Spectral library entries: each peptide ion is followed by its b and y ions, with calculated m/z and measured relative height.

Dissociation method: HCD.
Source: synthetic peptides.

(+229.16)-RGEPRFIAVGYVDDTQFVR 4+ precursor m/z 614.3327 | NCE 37
	175.119  16.0 y1
	274.187  6.0 y2
	286.671  3.0 b3++
	324.857  1.0 b6+++
	386.231  4.0 b8+++
	413.248  3.0 b5++
	419.254  3.0 b9+++
	421.256  21.0 y3
	438.261  17.0 b10+++
	486.782  1.0 b6++
	492.616  4.0 b11+++
	543.325  4.0 b7++
	549.314  17.0 y4
	563.981  7.0 b13+++
	572.335  12.0 b3
	578.843  16.0 b8++
	602.323  4.0 b14+++
	628.377  11.0 b9++
	650.362  32.0 y5
	656.888  100.0 b10++
	738.420  48.0 b11++
	765.389  19.0 y6
	787.954  3.0 b12++
	845.467  6.0 b13++
	880.416  38.0 y7
	902.981  7.0 b14++
	979.484  5.0 y8

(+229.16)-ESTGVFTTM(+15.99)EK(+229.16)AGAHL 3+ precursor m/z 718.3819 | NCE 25
	269.161  100.0 y2
	340.198  13.3 y3
	359.213  6.7 b1
	397.219  23.3 y4
	413.261  15.0 y6++
	468.257  25.0 y5
	477.782  8.3 y7++
	551.300  6.7 y8++
	601.824  6.7 y9++
	604.314  8.3 b4
	652.348  18.3 y10++
	703.382  58.3 b5
	725.882  10.0 y11++
	825.514  10.0 y6
	843.445  26.7 b11++
	850.451  20.0 b6
	878.963  30.0 b12++
	897.966  8.3 y15++
	907.474  26.7 b13++
	942.992  98.3 b14++
	951.498  8.3 b7
	1052.546  5.0 b8
	1101.592  6.7 y8

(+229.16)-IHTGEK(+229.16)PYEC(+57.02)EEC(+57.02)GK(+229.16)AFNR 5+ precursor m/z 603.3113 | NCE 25
	175.119  10.0 y1
	240.660  20.0 b2++
	289.162  4.0 y2
	291.184  12.0 b3++
	319.695  8.0 b4++
	343.254  23.0 b1
	375.566  48.0 b6+++
	384.216  22.0 b5++
	407.917  16.0 b7+++
	432.766  3.0 y5++
	436.230  4.0 y3
	461.277  29.0 y6++
	462.271  13.0 b8+++
	480.313  29.0 b2
	500.569  2.0 y10+++
	505.285  27.0 b9+++
	507.267  9.0 y4
	541.292  62.0 y7++
	558.629  10.0 b10+++
	562.845  100.0 b6++
	601.643  4.0 b11+++
	605.814  59.0 y8++
	611.371  2.0 b7++

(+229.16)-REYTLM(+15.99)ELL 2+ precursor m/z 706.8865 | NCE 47
	132.102  29.0 y1
	245.186  22.0 y2
	386.271  41.0 b1
	390.216  93.0 b4++
	446.758  100.0 b5++
	515.314  13.0 b2
	520.276  22.0 b6++
	678.377  16.0 b3
	735.396  36.0 y6
	779.425  59.0 b4
	892.509  58.0 b5

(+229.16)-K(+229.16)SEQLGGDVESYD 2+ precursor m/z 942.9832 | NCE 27
	297.108  9.0 y2
	384.140  3.0 y3
	513.183  3.0 y4
	551.337  7.0 b6++
	579.848  5.0 b7++
	587.428  6.0 b1
	612.251  1.0 y5
	637.361  100.0 b8++
	674.460  2.0 b2
	686.895  39.0 b9++
	751.417  96.0 b10++
	794.933  60.0 b11++
	803.503  5.0 b3
	841.321  2.0 y8
	876.464  22.0 b12++
	931.561  6.0 b4
	954.405  1.0 y9
	1044.645  6.0 b5
	1101.667  2.0 b6
	1158.688  1.0 b7
	1273.715  5.0 b8
	1372.784  3.0 b9
	1501.826  2.0 b10

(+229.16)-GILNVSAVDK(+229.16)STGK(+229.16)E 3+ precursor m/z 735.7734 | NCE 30
	287.192  5.0 b1
	400.276  13.0 b2
	505.318  1.0 y2
	513.360  7.0 b3
	554.342  100.0 y6++
	562.340  5.0 y3
	611.856  8.0 y7++
	627.403  7.0 b4
	661.390  5.0 y8++
	663.387  5.0 y4
	696.909  5.0 y9++
	726.471  6.0 b5
	728.450  12.0 b10++
	740.425  12.0 y10++
	750.419  6.0 y5
	771.966  5.0 b11++
	789.959  4.0 y11++
	813.503  2.0 b6
	822.490  3.0 b12++
	846.980  5.0 y12++
	851.001  1.0 b13++
	903.522  7.0 y13++
	960.064  2.0 y14++
	983.609  2.0 b8
	1098.636  11.0 b9

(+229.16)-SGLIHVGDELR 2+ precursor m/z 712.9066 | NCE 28
	175.119  48.0 y1
	288.203  100.0 y2
	317.202  22.0 b1
	374.224  12.0 b2
	417.246  84.0 y3
	487.308  37.0 b3
	504.787  13.0 b8++
	569.309  13.0 b9++
	589.294  29.0 y5
	600.392  47.0 b4
	688.362  21.0 y6
	737.451  30.0 b5
	825.421  45.0 y7
	836.519  21.0 b6
	938.505  16.0 y8
	1008.568  65.0 b8
	1137.610  50.0 b9
	1250.694  16.0 b10

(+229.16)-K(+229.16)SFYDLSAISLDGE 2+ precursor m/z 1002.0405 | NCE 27
	148.060  3.0 y1
	205.082  5.0 y2
	320.109  16.0 y3
	433.193  8.0 y4
	520.225  19.0 y5
	587.428  7.0 b1
	633.309  7.0 y6
	650.371  32.0 b7++
	674.460  2.0 b2
	685.890  100.0 b8++
	704.346  3.0 y7
	742.432  83.0 b9++
	785.948  55.0 b10++
	791.378  1.0 y8
	821.529  2.0 b3
	842.490  6.0 b11++
	900.003  57.0 b12++
	904.462  2.0 y9
	928.514  10.0 b13++
	984.592  3.0 b4
	1099.619  9.0 b5
	1212.703  4.0 b6
	1299.735  4.0 b7
	1370.772  6.0 b8
	1483.856  5.0 b9

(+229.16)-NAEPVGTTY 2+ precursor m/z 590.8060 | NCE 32
	182.081  21.0 y1
	283.129  26.0 y2
	344.213  4.0 b1
	415.250  10.0 b2
	441.198  1.0 y4
	544.293  100.0 b3
	637.319  3.0 y6
	641.346  16.0 b4
	740.414  52.0 b5
	797.435  43.0 b6
	898.483  18.0 b7
	999.531  4.0 b8

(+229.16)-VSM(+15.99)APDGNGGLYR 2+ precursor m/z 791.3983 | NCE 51
	175.119  100.0 y1
	329.239  64.0 b1
	338.182  15.0 y2
	416.271  74.0 b2
	451.266  5.0 y3
	508.288  7.0 y4
	563.306  10.0 b3
	565.309  12.0 y5
	634.343  4.0 b4
	679.352  3.0 y6
	736.374  87.0 y7
	851.401  5.0 y8
	948.453  6.0 y9
	1019.490  5.0 y10

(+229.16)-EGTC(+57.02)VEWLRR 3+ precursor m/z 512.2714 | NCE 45
	175.119  100.0 y1
	315.695  13.0 y4++
	331.220  7.0 y2
	359.213  7.0 b1
	380.217  2.0 y5++
	416.234  12.0 b2
	429.751  4.0 y6++
	444.304  4.0 y3
	517.282  29.0 b3
	588.801  9.0 y9++
	630.383  7.0 y4
	677.313  22.0 b4
	680.848  3.0 b9++
	759.426  3.0 y5
	776.381  7.0 b5
	905.424  7.0 b6